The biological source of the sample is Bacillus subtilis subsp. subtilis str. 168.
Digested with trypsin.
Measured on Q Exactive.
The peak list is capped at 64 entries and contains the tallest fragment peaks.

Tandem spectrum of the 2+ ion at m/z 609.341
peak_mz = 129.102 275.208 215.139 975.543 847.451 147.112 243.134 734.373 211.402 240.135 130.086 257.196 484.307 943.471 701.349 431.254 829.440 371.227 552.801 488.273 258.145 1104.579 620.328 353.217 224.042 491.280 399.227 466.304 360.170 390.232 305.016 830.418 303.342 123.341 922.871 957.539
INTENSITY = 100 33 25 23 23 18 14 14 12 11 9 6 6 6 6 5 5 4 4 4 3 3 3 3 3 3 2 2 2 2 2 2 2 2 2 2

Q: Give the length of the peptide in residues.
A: The peptide is 10 residues long.

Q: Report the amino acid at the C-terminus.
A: Lysine, i.e. K.

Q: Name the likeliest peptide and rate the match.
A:
#1 IEKLNETDKK, 99%

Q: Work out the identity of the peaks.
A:
ion	m/z
y1	147.112
y2	275.208
y3	390.232
y4	491.280
y5	620.328
y6	734.373
y7	847.451
y8	975.543
y8^2+	488.273
y9	1104.579
y9^2+	552.801
b2	243.134
b3	371.227
b4	484.307
b8	943.471
y1-18	129.102
y1-17	130.086
y2-18	257.196
y7-18	829.440
y7-17	830.418
y8-18	957.539
b3-18	353.217
b4-18	466.304
a2	215.139
int. EK-18	240.135
int. EK	258.145

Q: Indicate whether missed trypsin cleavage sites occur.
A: The enzyme failed to cut after K3 and K9, giving a count of 2.

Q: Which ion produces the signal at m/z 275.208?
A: m/z 275.208 is labelled y2, which refers to the last 2 residues (KK), charge 1+.

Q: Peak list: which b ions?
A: b2, b3, b4 and b8.